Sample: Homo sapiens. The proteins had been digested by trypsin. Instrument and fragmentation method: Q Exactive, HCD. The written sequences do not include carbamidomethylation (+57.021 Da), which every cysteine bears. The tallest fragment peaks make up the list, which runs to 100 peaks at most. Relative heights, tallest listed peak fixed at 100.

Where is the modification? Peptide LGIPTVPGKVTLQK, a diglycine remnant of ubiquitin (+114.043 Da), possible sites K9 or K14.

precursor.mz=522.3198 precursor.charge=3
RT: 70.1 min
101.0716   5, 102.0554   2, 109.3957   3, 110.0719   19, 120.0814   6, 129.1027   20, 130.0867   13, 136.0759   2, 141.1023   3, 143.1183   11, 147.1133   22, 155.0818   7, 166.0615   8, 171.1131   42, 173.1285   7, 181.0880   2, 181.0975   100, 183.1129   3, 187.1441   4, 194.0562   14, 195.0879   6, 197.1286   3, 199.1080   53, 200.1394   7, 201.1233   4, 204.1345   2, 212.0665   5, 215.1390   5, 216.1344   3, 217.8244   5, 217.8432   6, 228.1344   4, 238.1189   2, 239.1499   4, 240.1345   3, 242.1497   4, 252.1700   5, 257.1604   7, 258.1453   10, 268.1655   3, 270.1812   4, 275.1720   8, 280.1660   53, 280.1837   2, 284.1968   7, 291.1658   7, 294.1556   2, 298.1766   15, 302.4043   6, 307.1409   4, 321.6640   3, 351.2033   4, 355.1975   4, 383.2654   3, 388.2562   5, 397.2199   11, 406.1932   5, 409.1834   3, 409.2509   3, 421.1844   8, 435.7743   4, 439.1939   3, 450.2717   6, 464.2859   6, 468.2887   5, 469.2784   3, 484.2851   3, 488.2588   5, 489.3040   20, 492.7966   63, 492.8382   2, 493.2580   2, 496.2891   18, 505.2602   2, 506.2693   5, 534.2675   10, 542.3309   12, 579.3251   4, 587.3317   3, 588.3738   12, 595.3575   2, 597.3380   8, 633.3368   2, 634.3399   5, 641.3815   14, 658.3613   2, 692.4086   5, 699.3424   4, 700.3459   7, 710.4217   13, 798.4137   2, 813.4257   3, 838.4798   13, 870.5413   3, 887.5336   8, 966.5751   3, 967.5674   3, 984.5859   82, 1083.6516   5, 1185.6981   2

It sits on K9: LGIPTVPGK(gg)VTLQK. Localization to K9 is in line with y1 at 147.1133, y4 at 489.3040 and y5 at 588.3738; localization to K14 is not.

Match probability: 0.99
Fragment matches: 984.59: y8, 492.80: y8++, 280.17: int. PTV-H2O, 171.11: b2, 147.11: y1, 129.10: y1-H2O, 489.30: y4, 496.29: int. VPGK(gg), 298.18: int. PTV, 641.38: y11++, 710.42: int. PGK(gg)VTL, 130.09: y1-NH3, 588.37: y5, 542.33: y9++, 397.22: int. PGK(gg), 143.12: a2, 258.15: y2-NH3, 275.17: y2, 597.34: int. PGK(gg)VT, 887.53: y7, 284.20: b3, 257.16: y2-H2O, 464.29: b5-H2O, 1083.65: y9, 388.26: y3, 101.07: imm(Q), 355.20: int. TVPG, 967.57: y8-NH3, 966.58: y8-H2O, 484.29: y8-NH3++, 268.17: int. GIP